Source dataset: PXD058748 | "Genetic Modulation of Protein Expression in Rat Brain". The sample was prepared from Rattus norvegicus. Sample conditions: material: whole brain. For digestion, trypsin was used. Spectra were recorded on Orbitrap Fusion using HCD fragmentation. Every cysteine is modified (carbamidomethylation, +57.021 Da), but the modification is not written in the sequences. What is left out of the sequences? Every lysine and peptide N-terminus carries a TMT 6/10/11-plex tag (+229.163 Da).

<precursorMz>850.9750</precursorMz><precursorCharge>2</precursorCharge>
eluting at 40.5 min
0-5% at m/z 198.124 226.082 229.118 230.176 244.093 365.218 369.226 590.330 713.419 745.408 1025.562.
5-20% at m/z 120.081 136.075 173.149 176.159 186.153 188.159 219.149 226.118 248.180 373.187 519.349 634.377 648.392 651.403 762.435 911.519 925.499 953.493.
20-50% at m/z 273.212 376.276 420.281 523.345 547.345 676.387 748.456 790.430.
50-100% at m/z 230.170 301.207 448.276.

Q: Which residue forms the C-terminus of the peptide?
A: Lysine, written K.

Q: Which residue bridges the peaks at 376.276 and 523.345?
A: Gap 147.069: phenylalanine (F), residue mass 147.068.

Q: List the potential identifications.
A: {"AFVENYPQFK": "99%"}

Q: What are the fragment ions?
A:
ion	m/z
immonium F	120.08
immonium Y	136.08
internal-PQ-CO	198.12
internal-EN-H2O	226.08
internal-PQ	226.12
internal-VE	229.12
tag ion	230.17
internal-EN	244.09
a1	273.21
b1	301.21
internal-PQF	373.19
y1	376.28
a2	420.28
b2	448.28
a3	519.35
y2	523.35
b3	547.35
y3-NH3	634.38
a4	648.39
y3	651.40
b4	676.39
y4	748.46
a5	762.44
b5	790.43
y5	911.52
a6	925.50
b6	953.49
y6	1025.56

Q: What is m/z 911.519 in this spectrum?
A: The ion y5 gives the peak at m/z 911.519; it corresponds to the last 5 residues (YPQFK), charge 1+.

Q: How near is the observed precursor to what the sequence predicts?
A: Error +0.9 ppm vs. calculated m/z 850.9742.

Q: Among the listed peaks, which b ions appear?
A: b1, b2, b3, b4, b5 and b6.